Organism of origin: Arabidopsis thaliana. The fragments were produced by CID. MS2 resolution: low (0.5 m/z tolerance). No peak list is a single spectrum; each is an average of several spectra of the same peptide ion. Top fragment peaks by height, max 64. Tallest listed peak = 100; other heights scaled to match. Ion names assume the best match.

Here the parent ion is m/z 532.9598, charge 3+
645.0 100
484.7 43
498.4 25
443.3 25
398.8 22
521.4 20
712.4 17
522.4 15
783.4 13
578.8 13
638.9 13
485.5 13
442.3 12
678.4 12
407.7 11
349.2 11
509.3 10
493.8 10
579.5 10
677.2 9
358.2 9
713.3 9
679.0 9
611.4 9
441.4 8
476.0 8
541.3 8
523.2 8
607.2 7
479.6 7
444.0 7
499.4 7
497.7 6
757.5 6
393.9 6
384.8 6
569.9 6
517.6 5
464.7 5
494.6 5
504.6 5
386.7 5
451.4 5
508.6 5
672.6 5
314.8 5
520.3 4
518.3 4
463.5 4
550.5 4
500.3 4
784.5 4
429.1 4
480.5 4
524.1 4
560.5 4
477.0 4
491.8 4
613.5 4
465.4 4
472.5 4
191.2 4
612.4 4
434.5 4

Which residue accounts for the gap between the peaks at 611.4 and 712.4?
The step is 101.0; threonine (T) has residue mass 101.0 and matches it.

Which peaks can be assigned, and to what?
y4 = 441.4, y5 = 498.4, y6 = 611.4, y7 = 712.4, y8 = 783.4, b1 = 442.3, b4^2 = 358.2, b5^2 = 407.7, b6^2 = 443.3, b7^2 = 493.8, b8^2 = 550.5, b8-H2O^2 = 541.3, b9^2 or y12^2 = 578.8, y5 M+1 = 499.4, y6 M+1 = 612.4, y7 M+1 = 713.3, y8 M+1 = 784.5

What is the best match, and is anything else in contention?
1. [iTRAQ8plex]-HEGSVATIGITAH (0.99)

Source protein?
Glycine cleavage system H protein 1, mitochondrial (GDH1, P25855), residues 52 to 64.

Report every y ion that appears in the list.
y4, y5, y6, y7 and y8.